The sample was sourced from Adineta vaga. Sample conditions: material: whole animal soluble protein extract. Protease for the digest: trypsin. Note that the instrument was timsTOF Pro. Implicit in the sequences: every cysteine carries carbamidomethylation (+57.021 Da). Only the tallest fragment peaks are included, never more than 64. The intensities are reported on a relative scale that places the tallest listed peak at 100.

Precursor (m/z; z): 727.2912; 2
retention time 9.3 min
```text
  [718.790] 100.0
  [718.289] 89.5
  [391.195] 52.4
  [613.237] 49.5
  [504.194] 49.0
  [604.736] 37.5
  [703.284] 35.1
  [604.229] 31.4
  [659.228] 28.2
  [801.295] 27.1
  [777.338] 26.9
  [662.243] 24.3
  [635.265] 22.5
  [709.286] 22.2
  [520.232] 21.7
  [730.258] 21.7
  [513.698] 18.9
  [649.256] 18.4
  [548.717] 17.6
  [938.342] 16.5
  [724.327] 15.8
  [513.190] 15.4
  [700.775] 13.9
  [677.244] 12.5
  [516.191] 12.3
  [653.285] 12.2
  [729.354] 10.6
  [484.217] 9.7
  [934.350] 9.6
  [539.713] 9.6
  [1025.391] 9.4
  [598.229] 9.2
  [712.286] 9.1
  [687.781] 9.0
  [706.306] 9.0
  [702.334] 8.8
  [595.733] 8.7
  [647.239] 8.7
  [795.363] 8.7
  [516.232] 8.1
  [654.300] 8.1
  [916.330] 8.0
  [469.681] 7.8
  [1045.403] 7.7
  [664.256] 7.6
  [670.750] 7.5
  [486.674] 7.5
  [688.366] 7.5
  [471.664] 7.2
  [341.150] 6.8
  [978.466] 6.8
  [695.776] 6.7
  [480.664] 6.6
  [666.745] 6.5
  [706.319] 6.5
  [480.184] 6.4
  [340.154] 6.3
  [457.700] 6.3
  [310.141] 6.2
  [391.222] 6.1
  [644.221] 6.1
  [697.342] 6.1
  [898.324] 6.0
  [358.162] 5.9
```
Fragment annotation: 391.195: y3, 520.232: y4, 659.228: y5, 730.258: y6, 801.295: y7, 938.342: y8, 469.681: y8^2+, 1025.391: y9, 513.190: y9^2+, 548.717: y10^2+, 613.237: y11^2+, 670.750: y12^2+, 358.162: b3, 516.232: b5, 653.285: b6, 724.327: b7, 795.363: b8, 934.350: b9, 504.194: y9-H2O^2+, 539.713: y10-H2O^2+, 604.229: y11-H2O^2+, 662.243: y12-NH3^2+, 340.154: b3-H2O, 706.319: b7-H2O, 916.330: b9-H2O, 718.289: parent-H2O^2+, 718.790: parent-NH3^2+, 604.736: y11-H2O^2+ 13C
Candidates:
1. LDEASHAADESER, carrying an aluminium ion in place of three protons (+23.958 Da) at an undetermined site: fairly confident